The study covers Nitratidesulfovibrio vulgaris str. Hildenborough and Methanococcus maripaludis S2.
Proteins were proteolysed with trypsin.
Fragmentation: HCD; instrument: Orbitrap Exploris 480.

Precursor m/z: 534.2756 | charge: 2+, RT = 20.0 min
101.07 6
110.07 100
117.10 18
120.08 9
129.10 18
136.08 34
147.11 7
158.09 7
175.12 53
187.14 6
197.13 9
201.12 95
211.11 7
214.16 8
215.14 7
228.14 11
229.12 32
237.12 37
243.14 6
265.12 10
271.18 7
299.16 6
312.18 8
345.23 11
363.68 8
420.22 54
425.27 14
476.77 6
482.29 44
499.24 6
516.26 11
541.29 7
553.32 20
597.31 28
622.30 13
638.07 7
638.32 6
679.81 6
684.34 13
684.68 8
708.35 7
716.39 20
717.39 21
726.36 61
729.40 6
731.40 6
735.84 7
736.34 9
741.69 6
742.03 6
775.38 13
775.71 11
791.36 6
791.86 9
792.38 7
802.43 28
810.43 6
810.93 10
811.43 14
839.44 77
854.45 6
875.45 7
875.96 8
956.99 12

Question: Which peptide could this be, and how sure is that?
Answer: DILEDHGIR (prob. 0.90)

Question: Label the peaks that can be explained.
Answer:
110.07  H immonium
201.12  a2
839.44  y7
726.36  y6
420.22  y7++
175.12  y1
482.29  y4
229.12  b2
597.31  y5
345.23  y3
363.68  y6++
158.09  y1-NH3
211.11  b2-H2O
215.14  int. LE-CO
271.18  y2-NH3
708.35  y6-H2O
476.77  y8++
299.16  y5++
243.14  int. LE

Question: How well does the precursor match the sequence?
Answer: The calculated m/z equals 534.2776; accordingly, the error equals -3.8 ppm.